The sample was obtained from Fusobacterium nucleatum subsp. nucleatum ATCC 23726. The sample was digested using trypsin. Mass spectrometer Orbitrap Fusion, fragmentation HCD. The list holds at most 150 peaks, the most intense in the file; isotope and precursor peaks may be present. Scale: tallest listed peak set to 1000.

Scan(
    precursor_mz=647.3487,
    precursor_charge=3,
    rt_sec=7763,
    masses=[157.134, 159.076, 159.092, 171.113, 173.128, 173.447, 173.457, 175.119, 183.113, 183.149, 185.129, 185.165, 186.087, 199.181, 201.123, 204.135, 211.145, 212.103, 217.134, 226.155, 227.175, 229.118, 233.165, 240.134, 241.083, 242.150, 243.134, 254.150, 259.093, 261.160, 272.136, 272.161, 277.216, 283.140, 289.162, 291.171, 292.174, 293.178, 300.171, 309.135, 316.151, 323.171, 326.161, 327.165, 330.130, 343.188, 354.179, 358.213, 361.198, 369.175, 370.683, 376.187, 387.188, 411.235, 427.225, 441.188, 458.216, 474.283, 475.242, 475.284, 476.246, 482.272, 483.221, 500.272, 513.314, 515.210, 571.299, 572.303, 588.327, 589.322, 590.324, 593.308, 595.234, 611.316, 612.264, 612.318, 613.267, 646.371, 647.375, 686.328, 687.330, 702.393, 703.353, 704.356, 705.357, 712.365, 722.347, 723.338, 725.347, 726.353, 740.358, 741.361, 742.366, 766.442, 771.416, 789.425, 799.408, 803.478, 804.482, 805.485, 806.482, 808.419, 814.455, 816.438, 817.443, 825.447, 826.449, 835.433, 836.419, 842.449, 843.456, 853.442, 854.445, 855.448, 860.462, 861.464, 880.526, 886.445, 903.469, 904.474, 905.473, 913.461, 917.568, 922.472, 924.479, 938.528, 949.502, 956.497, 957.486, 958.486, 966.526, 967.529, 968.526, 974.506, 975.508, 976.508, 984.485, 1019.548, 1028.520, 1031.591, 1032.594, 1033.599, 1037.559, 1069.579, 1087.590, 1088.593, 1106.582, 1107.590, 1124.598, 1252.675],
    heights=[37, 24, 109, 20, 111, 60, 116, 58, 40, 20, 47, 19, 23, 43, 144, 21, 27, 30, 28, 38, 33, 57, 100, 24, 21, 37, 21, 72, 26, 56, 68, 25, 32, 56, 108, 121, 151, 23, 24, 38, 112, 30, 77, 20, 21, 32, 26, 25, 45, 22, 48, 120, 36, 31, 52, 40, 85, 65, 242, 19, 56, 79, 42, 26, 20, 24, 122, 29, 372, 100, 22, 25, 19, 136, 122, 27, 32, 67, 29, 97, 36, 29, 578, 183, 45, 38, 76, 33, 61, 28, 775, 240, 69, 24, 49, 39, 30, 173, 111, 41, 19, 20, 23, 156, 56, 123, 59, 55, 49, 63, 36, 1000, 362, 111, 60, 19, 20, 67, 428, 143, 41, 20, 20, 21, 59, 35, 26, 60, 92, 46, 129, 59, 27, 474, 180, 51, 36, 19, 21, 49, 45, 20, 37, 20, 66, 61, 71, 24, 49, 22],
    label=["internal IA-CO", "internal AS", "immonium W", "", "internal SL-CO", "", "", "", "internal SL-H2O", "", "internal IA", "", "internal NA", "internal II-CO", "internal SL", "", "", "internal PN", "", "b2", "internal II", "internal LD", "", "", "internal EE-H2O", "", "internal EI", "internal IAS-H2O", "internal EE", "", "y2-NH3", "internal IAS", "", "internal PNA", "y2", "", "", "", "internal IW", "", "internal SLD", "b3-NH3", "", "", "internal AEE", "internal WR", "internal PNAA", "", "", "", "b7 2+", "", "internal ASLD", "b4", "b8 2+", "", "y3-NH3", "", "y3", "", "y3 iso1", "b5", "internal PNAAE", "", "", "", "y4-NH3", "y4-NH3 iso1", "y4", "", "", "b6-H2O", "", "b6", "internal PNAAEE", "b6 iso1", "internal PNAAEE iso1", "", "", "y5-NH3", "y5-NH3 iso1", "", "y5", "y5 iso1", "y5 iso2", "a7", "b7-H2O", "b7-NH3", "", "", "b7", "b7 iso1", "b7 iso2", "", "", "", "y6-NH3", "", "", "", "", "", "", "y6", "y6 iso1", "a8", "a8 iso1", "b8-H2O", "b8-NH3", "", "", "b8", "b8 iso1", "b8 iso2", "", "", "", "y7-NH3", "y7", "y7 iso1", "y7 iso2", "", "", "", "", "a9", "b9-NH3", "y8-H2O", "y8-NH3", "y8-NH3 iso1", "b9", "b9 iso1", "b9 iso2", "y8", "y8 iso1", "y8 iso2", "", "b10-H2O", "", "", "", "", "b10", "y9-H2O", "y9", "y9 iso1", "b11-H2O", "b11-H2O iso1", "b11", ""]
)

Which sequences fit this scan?
KPNAAEEIIASLDIWRN
P(correct): 0.99

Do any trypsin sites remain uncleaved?
Uncut after R16; total 1.

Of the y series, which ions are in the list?
y2, y3, y4, y5, y6, y7, y8 and y9.